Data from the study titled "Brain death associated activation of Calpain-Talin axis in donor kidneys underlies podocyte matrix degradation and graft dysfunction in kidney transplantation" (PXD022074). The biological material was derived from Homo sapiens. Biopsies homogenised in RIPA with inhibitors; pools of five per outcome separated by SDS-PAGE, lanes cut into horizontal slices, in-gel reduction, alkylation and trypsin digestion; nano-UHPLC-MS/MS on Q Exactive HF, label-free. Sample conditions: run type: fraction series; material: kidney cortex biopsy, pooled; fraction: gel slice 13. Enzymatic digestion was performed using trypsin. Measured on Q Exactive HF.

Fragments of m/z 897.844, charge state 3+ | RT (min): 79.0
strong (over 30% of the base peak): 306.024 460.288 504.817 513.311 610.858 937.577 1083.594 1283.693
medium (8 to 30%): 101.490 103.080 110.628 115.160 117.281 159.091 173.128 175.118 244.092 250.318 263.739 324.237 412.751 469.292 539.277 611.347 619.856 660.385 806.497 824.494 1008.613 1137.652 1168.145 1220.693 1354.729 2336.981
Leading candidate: RAVSVPLTLAETVASLWPALQELAR
Match probability: 90%
Modified residues: none; Explained intensity: 75%; Cleavages seen: 10 of 24; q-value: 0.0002; Protein: Formimidoyltransferase-cyclodeaminase (FTCD, O95954); Residues: 446-470; Observed mass: 2690.510 Da; Order taken from the database: R1-V5, P6-T8, S15-L16, W17-A24
Fragment matches:
| m/z | ion |
|---|---|
| 159.09 | immonium W |
| 175.12 | y1 |
| 412.75 | b8(2+) |
| 460.29 | b9-H2O(2+) |
| 469.29 | b9(2+) |
| 504.82 | b10(2+) |
| 513.31 | b5 |
| 539.28 | internal-PALQE |
| 610.86 | b12-H2O(2+) |
| 611.35 | b12-NH3(2+) |
| 619.86 | b12(2+) |
| 660.39 | b13-H2O(2+) |
| 824.49 | b8 |
| 937.58 | b9 |
| 1008.61 | b10 |
| 1083.59 | y9 |
| 1137.65 | b11 |
| 1220.69 | b12-H2O |
| 1283.69 | y11 |
| 1354.73 | y12 |